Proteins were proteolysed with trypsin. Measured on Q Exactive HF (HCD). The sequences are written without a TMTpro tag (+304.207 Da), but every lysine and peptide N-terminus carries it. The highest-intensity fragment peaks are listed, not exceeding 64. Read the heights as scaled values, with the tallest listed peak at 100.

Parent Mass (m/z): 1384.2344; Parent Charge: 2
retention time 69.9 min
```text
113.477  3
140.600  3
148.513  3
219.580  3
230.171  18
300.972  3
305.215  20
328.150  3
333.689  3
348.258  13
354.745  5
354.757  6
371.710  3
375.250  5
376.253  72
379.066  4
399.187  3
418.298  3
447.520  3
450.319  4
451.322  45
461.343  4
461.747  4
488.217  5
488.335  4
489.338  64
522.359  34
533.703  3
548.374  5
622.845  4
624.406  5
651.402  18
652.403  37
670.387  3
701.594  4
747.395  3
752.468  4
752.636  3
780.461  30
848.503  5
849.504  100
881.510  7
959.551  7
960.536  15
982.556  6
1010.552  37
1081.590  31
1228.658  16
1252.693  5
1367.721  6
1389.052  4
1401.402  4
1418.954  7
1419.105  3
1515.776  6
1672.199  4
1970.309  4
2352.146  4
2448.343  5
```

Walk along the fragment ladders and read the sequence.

The 2+ precursor at m/z 1384.2344 corresponds to a neutral mass of 2766.454 Da.

The y-ion series, read from the C-terminus, with a start of 19.018 (water plus a proton):
y1 451.322: +432.304 = K(+304.21)
y2 522.359: +71.037 = A
y3 651.402: +129.043 = E
y5 849.504: +198.102 = possibly P + T
y? 1252.693: +403.189 = a gap, left open
y? 1367.721: +115.028 = D
Final y -> MH+: 1399.74 = a gap, left open

With a proton (1.007) as the starting point, the b ladder from the N-terminus reads:
b1 376.253: +375.246 = A with the terminal +304.21
b2 489.338: +113.085 = L/I
b3 652.403: +163.065 = Y
b4 780.461: +128.058 = Q
b5 881.510: +101.049 = T
b6 1010.552: +129.042 = E
b7 1081.590: +71.038 = A
b8 1228.658: +147.068 = F
b? 1515.776: +287.118 = possibly T + W

b 1228.658 plus y 1367.721 differs from the neutral mass plus two protons by 172.09 = possibly A + T

Together the steps give ALYQTEAF[gap 172.09]D[gap 403.189][gap 198.102]EAK, with each open stretch written as its mass. L is written for L/I.

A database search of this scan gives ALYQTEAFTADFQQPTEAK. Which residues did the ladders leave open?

172.09 = TA (calculated 172.085)
403.189 = FQQ (calculated 403.186)
198.102 = PT (calculated 198.100)
Its calculated mass is 2766.436 Da, and the precursor gives 2766.454.

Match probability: 99%
Labelled peaks: y1 451.322 | y2 522.359 | y3 651.402 | y5 849.504 | y8 1252.693 | y9 1367.721 | b1 376.253 | b2 489.338 | b3 652.403 | b4 780.461 | b5 881.510 | b6 1010.552 | b7 1081.590 | b8 1228.658 | b11 1515.776 | y6-H2O 959.551 | y6-NH3 960.536 | a1 348.258 | a2 461.343 | a3 624.406 | a4 752.468 | a6 982.556 | int PTE 328.150 | int PTEA 399.187 | cleaved tag 305.215